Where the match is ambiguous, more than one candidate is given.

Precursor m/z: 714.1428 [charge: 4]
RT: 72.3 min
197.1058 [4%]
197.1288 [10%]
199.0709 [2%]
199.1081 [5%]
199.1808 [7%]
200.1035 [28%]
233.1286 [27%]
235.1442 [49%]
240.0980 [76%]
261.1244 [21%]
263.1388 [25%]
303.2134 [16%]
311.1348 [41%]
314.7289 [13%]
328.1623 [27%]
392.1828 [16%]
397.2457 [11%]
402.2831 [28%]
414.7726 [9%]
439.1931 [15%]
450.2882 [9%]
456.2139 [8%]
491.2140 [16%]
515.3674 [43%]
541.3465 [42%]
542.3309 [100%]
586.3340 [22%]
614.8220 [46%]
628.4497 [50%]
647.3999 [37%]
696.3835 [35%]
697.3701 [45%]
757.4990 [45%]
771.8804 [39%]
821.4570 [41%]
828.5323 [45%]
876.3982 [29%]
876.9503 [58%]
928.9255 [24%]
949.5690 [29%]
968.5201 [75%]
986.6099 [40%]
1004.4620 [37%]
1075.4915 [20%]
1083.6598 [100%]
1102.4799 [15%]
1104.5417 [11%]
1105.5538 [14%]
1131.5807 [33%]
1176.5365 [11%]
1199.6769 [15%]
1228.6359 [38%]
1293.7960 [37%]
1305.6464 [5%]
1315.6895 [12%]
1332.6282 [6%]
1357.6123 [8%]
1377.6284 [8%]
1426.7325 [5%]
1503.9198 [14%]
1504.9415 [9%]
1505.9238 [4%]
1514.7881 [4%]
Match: QQAQEEELGISHPIPLPSAAELLVKR, 0.99
Formula: C126H209N35O40
Calculated mass: 2852.5396 Da
Intensity explained: 55%
Order not shown by the fragments: Q1-A3, E5-L8, G9-H12, P13-I14, P15-L16, K25-R26
Interpreted peaks:
ion	m/z
internal QA	200.1035
b2-17	240.0980
y2	303.2134
b3-17	311.1348
y5^2	314.7289
b3	328.1623
y3	402.2831
y7^2	414.7726
b4-17	439.1931
y8^2	450.2882
b4	456.2139
y4	515.3674
y10^2	542.3309
y5	628.4497
y12^2	647.3999
y6	757.4990
b14-18^2	771.8804
y7	828.5323
b16-18^2	876.9503
y18^2	949.5690
y9	986.6099
y10	1083.6598
b21-18^2	1104.5417
y22^2	1199.6769
y12	1293.7960
b12-18	1332.6282
y14	1503.9198

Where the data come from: The sample was sourced from Mus musculus. Sample conditions: material: nuclear extract; extract: GFP-trap immunoprecipitate. Protease: trypsin. The fragmentation method was HCD, and the measurements were made on Q Exactive HF-X.